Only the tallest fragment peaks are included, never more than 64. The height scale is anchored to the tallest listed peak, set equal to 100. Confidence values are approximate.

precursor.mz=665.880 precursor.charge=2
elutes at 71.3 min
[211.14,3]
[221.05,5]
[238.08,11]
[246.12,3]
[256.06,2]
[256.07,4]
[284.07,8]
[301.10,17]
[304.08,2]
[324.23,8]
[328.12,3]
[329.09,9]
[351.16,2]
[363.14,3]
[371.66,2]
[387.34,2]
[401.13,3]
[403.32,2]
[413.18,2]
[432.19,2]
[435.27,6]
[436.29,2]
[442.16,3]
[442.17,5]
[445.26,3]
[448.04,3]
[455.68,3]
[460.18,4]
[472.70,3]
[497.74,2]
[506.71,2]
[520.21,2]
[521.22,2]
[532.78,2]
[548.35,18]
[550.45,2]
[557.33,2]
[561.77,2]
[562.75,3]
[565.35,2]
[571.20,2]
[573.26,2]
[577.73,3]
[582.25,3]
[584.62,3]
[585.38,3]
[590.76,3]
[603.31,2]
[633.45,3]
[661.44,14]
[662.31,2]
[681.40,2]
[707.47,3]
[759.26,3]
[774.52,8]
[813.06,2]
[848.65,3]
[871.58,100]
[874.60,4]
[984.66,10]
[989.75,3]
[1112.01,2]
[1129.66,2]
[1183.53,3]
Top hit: (cam)-EC(cam)LPLIIFLR (moderate); else E(cam)C(cam)LPLIIFLR (very low)
Protein: Small ribosomal subunit protein eS4, X isoform (RPS4X, P62701)
Position in protein: 40-49
Measured neutral mass: 1329.745 Da
Assignments for the leading candidate:
211.14  int. LP
324.23  int. LPL
329.09  b_2-H2O
432.19  a_3
435.27  y_3
436.29  y_7^2
442.17  b_3-H2O
460.18  b_3
548.35  y_4
661.44  y_5
774.52  y_6
871.58  y_7
984.66  y_8

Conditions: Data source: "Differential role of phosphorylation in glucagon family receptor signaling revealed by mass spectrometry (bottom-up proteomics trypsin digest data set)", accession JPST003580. The sample material stems from Homo sapiens. Conditions of this sample: strain: FreeStyle 293-F; material: cells; treatment: vehicle (DMSO); time: 10 min. Protease used: trypsin.